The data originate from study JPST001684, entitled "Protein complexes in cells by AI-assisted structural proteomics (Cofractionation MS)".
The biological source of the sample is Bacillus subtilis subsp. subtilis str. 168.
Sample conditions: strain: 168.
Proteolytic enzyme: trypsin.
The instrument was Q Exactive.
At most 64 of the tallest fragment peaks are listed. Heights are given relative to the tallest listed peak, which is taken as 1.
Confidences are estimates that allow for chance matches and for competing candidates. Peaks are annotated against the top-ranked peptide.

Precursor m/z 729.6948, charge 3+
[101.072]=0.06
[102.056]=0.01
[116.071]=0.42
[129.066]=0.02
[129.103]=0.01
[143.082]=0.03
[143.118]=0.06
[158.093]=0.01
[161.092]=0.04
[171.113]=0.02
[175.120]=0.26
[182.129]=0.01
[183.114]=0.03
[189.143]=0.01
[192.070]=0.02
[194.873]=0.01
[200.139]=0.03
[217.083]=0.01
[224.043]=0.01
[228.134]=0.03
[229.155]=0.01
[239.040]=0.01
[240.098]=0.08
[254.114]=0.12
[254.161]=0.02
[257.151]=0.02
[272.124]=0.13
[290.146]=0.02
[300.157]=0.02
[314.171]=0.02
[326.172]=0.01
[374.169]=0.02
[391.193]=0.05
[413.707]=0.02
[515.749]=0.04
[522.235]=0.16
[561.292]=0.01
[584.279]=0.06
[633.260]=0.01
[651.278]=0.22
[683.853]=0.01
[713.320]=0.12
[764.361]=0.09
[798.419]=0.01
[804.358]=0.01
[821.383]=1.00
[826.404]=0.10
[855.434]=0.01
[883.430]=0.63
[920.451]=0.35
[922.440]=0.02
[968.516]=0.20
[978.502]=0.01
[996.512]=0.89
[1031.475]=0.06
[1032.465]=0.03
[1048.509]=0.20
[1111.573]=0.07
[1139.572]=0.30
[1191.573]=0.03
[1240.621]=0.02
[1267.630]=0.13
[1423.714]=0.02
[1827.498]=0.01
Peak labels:
101.072	immonium Q
102.056	immonium E
143.118	internal LG-CO
158.093	y1-NH3
171.113	internal LG
175.120	y1
200.139	internal QV-CO
217.083	internal TD
228.134	internal QV
229.155	internal LE[Methyl]-CO
254.114	internal E[Methyl]Q-H2O
254.161	b2
257.151	internal LE[Methyl]
272.124	internal E[Methyl]Q
290.146	y2
300.157	internal ELG
314.171	internal GLE[Methyl]
374.169	y3-NH3
391.193	y3
413.707	b7²⁺
515.749	y9-H2O²⁺
522.235	y4
584.279	b5
651.278	y5
683.853	b12²⁺
713.320	b6
764.361	y6
804.358	y7-NH3
821.383	y7
826.404	b7
855.434	a8
883.430	b8
920.451	y8
968.516	a9
978.502	b9-H2O
996.512	b9
1031.475	y9-NH3
1048.509	y9
1111.573	a10
1139.572	b10
1191.573	y10
1267.630	b11
1423.714	b13
Shortlist:
1) RPNTDELGLE[Methyl]QVGIEMTDR (90%)
Elemental formula: C90H151N27O34S; Precursor mass error: -0.5 ppm; Backbone bonds with an ion: 15 of 18; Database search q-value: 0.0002; From protein: Dihydrolipoyl dehydrogenase (pdhD, P21880); Species: Bacillus subtilis; Measured neutral mass: 2186.063 Da; Residues whose order the peaks leave open: R1-P2, N3-D5